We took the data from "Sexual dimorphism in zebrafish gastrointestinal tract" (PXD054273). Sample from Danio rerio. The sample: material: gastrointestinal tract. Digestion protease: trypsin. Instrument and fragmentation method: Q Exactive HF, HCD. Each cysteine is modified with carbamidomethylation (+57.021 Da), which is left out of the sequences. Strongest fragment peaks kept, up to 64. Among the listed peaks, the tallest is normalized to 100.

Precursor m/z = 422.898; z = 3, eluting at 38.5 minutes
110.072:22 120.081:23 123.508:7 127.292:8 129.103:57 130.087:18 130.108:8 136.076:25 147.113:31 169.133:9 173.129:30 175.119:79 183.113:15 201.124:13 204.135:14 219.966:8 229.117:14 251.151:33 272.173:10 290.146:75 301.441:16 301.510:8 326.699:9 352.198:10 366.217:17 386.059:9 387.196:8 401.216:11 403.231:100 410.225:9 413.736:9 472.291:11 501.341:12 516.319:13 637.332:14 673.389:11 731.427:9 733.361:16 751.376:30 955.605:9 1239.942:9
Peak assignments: 175.119 y(1) +R | 290.146 y(2) +D | 403.231 y(3) +L | 516.319 y(4) +L | 251.151 b(2) +LH | 352.198 b(3) +T | 637.332 b(6) +LGD | 751.376 b(7) +N | 733.361 b(7)-H2O | 201.124 int. LD-CO | 229.117 int. LD | 110.072 imm(H)
Top hit: LHTLGDNLLDR
Chance of being right: 99%
Matched intensity: 50%; Organism: Danio rerio; Observed mass: 1265.672 Da